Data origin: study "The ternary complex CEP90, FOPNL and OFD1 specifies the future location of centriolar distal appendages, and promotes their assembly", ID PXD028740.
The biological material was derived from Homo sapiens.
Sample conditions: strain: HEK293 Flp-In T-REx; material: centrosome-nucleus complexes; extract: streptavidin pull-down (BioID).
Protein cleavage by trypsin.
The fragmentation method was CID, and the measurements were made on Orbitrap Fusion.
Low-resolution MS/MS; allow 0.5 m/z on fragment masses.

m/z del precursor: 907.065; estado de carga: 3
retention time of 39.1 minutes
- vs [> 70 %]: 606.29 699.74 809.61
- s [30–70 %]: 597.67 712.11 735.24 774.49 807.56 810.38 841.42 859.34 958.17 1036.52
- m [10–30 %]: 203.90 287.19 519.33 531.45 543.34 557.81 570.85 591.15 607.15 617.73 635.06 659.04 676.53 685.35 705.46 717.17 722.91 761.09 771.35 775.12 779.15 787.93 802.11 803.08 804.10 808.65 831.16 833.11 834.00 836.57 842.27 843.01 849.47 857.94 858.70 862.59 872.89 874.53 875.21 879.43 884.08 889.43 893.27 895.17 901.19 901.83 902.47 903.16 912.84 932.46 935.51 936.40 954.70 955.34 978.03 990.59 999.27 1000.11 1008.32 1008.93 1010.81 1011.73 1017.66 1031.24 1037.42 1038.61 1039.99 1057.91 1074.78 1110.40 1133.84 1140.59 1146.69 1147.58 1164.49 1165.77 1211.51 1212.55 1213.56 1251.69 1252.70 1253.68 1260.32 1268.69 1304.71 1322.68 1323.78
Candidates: {"TEQSHEELGEAGEASQTETVSEENK": 0.99}
Formula: C108H171N31O51
Cleavages seen: 13 of 24
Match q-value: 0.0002
Protein: Oxysterol-binding protein-related protein 8 (OSBPL8, Q9BZF1)
Location: 380-404
Organism: Homo sapiens
Measured neutral mass: 2718.173 Da
Explained peaks: {"519.33": "y4", "570.85": "b10 2+", "606.29": "y5", "607.15": "y5 isotope", "635.06": "b12 2+", "699.74": "b13 2+", "705.46": "y6", "735.24": "b14 2+", "841.42": "b7", "842.27": "b7 isotope", "935.51": "y8", "1036.52": "y9", "1037.42": "y9 isotope", "1140.59": "b10", "1147.58": "y10-NH3", "1164.49": "y10", "1165.77": "b22 2+", "1211.51": "b11", "1212.55": "b11 isotope", "1251.69": "y11", "1252.70": "y11 isotope", "1322.68": "y12"}